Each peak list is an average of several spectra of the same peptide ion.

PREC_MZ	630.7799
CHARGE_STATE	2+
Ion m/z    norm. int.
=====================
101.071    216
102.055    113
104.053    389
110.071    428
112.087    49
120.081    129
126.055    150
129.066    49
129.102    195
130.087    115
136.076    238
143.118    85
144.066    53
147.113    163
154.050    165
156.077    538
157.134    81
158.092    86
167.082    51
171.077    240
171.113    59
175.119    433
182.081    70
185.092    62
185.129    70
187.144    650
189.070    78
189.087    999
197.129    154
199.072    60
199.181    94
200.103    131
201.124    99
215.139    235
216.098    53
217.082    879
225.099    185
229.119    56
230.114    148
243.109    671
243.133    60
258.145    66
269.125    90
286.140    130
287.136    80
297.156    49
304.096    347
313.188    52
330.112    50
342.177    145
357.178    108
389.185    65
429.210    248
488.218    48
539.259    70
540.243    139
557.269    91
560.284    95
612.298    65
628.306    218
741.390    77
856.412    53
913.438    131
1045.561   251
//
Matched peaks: 189.087: a(2), 217.082: b(2), 243.109: y(2), 156.077: y(1), 110.071: immonium H, 104.053: immonium M, 304.096: internal MGD, 429.210: y(4), 628.306: y(6), 101.071: immonium Q, 225.099: y(2)-H2O, 342.177: y(3), 540.243: y(5)-NH3, 200.103: internal AQ, 913.438: y(9), 286.140: internal GDL, 102.055: immonium E, 357.178: internal GDLA, 201.124: internal DL-CO, 557.269: y(5), 269.125: internal AQS-H2O, 157.134: internal LA-CO, 287.136: internal AQS, 189.070: internal MG, 741.390: y(7), 185.129: internal LA, 539.259: y(5)-H2O, 199.072: b(2)-H2O, 229.119: internal DL, 856.412: y(8), 216.098: internal QS, 313.188: internal LAQ, 330.112: b(3)-H2O
Call: SEMGDLAQSVSH
Certainty: 99%
Modifications: none
Molecular formula: C50H81N15O21S
Bonds covered: 10 of 11
Order not fixed by the main ion series: S1-E2

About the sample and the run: Sample: Escherichia coli. MS2 fragmentation method: HCD.